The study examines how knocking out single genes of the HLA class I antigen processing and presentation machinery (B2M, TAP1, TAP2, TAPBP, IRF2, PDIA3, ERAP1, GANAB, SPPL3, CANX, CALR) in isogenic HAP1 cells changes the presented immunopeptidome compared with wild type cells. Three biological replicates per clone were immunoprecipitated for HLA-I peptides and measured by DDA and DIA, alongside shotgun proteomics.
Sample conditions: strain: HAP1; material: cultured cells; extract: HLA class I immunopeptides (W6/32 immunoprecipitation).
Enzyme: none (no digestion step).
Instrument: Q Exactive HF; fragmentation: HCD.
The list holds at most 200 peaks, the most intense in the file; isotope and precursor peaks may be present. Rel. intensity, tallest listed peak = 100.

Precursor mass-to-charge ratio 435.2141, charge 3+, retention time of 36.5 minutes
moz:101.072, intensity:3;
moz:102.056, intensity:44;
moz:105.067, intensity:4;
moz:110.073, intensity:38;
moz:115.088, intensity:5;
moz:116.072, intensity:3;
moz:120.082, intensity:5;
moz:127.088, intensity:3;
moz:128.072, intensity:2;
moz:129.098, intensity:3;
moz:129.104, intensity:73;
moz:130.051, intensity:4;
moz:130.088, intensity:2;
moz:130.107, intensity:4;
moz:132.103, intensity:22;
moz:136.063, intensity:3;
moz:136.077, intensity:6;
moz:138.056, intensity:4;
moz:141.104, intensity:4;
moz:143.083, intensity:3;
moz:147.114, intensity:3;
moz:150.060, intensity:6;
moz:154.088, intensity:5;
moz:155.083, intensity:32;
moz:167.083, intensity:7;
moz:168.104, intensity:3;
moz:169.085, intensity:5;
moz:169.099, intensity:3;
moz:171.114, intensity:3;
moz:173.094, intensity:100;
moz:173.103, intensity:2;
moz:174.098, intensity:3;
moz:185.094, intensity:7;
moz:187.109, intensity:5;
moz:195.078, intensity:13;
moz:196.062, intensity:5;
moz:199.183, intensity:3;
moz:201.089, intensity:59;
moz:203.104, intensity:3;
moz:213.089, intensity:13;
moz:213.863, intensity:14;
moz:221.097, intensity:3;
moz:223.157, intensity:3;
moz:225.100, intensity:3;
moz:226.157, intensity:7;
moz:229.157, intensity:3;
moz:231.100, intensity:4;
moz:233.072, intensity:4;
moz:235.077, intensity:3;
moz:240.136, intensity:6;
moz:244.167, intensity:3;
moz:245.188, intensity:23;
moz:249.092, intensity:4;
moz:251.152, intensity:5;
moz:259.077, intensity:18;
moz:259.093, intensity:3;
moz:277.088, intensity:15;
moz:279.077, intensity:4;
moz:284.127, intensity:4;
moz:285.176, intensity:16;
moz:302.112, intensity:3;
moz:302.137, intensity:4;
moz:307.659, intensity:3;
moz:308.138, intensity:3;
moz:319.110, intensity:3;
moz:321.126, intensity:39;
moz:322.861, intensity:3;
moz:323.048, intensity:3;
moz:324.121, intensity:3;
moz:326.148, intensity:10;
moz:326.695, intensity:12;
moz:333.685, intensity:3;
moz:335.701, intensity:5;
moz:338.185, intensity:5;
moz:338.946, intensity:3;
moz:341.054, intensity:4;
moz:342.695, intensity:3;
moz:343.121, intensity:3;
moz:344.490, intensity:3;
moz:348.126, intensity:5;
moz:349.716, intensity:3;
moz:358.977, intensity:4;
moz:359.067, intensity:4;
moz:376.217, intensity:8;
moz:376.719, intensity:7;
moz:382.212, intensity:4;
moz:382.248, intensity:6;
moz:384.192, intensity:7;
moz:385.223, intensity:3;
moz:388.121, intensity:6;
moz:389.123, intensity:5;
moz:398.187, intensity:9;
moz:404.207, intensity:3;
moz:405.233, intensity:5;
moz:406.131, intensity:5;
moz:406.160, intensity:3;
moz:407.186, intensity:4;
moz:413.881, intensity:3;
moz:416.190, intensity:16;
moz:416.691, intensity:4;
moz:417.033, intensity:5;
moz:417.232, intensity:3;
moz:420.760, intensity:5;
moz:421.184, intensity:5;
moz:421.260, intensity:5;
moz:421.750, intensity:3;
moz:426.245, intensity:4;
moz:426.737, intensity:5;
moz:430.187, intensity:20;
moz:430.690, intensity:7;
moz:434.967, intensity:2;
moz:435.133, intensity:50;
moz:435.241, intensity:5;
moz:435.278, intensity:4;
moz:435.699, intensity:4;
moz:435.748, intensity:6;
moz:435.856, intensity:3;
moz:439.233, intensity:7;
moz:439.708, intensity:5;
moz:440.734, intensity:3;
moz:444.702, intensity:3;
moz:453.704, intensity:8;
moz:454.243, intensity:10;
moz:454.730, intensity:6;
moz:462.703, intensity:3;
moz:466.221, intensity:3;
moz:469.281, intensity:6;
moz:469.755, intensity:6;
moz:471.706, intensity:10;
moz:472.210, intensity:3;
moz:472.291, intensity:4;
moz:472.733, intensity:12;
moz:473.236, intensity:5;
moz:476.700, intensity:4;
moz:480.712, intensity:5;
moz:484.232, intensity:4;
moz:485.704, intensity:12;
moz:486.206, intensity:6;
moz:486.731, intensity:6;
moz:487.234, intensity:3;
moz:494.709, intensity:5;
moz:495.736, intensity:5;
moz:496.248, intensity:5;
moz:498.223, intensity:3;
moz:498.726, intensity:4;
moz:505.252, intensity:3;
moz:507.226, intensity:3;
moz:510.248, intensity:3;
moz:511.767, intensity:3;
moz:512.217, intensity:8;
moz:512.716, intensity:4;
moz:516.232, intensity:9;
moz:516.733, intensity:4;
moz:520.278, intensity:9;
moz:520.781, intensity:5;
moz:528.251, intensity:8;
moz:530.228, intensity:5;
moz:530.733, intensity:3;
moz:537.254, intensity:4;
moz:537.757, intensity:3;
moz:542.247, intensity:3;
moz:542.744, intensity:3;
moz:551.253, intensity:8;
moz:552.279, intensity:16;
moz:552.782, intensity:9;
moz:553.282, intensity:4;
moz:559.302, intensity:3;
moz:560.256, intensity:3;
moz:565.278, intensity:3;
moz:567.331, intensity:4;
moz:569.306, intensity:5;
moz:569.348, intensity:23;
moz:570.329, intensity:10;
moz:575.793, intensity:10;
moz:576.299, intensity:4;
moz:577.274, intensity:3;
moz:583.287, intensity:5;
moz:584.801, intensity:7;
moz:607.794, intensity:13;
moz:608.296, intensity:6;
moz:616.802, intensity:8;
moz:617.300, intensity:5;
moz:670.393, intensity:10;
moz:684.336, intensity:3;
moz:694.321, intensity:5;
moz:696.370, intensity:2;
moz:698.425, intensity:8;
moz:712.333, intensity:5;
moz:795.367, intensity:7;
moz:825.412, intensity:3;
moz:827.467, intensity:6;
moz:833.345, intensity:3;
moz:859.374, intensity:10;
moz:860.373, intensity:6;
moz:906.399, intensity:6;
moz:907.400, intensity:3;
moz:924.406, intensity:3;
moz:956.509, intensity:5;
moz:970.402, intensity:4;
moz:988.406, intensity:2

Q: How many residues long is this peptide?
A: 11 residues.

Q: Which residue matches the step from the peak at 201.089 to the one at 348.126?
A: Observed 147.037, residue mass 147.035, matched to methionine (M) with oxidation.

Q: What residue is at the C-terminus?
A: The residue is leucine or isoleucine (L/I).

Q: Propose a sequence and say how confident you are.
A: AEM[Oxidation]EEKTSHIL
ID confidence: very high, 99%
Other contenders: none close

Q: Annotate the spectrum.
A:
| m/z | ion |
|---|---|
| 102.06 | E immonium |
| 110.07 | H immonium |
| 132.10 | y1 |
| 173.09 | a2 |
| 174.10 | a2 M+1 |
| 201.09 | b2 |
| 245.19 | y2 |
| 284.13 | b3-CH4SO |
| 308.14 | int TSH-H2O |
| 326.15 | int TSH |
| 338.19 | int SHI |
| 348.13 | b3 |
| 349.72 | y6(2+) |
| 382.25 | y3 |
| 388.12 | int EM[Oxidation]E-H2O |
| 405.23 | y7-H2O(2+) |
| 406.13 | int EM[Oxidation]E |
| 413.88 | prec-CH4SO(3+) |
| 439.23 | int TSHI |
| 454.24 | int KTSH |
| 469.28 | y4 |
| 469.76 | y8-H2O(2+) |
| 520.28 | y9-CH4SO(2+) |
| 520.78 | y9-CH4SO(2+) M+1 |
| 530.23 | b9(2+) |
| 530.73 | b9(2+) M+1 |
| 552.28 | y9(2+) |
| 552.78 | y9(2+) M+1 |
| 553.28 | y9(2+) M+2 |
| 570.33 | y5 |
| 584.80 | y10-CH4SO(2+) |
| 607.79 | y10-H2O(2+) |
| 608.30 | y10-H2O(2+) M+1 |
| 616.80 | y10(2+) |
| 617.30 | y10(2+) M+1 |
| 698.43 | y6 |
| 827.47 | y7 |
| 956.51 | y8 |

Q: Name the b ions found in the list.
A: b2, b3 and b9.

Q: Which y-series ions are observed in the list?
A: y1, y2, y3, y4, y5, y6, y7, y8, y9 and y10.

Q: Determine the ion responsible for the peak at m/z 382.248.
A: Peak m/z 382.248 -> y3: the last 3 residues (HIL), charge 1+.

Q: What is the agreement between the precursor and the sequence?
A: The computed m/z is 435.2115; the error is therefore +6.1 ppm.